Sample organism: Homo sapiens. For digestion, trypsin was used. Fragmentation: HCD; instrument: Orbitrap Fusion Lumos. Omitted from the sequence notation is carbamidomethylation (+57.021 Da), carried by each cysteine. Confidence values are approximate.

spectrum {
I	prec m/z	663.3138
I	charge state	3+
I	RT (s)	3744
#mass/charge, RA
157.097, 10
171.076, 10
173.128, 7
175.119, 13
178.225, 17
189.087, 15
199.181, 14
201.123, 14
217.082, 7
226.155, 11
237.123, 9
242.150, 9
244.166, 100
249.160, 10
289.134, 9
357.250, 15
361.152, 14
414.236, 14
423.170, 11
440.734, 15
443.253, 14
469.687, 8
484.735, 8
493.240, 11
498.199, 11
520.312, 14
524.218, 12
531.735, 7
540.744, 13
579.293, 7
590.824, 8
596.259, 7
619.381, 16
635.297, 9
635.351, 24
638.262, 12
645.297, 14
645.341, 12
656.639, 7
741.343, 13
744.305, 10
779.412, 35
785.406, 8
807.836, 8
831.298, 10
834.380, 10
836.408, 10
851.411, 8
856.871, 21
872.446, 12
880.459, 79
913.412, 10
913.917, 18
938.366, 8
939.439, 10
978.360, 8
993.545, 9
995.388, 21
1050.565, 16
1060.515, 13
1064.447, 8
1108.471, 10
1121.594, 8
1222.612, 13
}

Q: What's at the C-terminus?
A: K, that is, lysine.

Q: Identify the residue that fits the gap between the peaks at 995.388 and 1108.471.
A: A gap of 113.083 fits leucine or isoleucine (L/I), residue mass 113.084.

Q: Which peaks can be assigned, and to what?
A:
ion	m/z
y2	244.166
y7	880.459
y6	779.412
b9	995.388
y9	1050.565
y5	619.381
y7++	440.734
y3	357.250
y4	520.312
internal TCV	361.152
y11	1222.612
internal TCVY	524.218
b5	638.262
b9++	498.199
y2-H2O	226.155
internal CVY	423.170
b10	1108.471
b2	289.134
y8	993.545
b14-NH3++	807.836
b8++	469.687
b9-NH3	978.360
b8	938.366
b11-H2O++	596.259

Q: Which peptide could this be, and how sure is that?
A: CKEGYQGDGLTCVYIPK (confidence 0.99)

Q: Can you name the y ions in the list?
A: y2, y3, y4, y5, y6, y7, y8, y9 and y11.

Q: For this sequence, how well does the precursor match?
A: The calculated m/z is 663.3133, so the error is +0.8 ppm.

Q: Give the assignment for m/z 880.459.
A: m/z: 880.459 | Ion: y7 | Description: the last 7 residues (TCVYIPK), charge 1+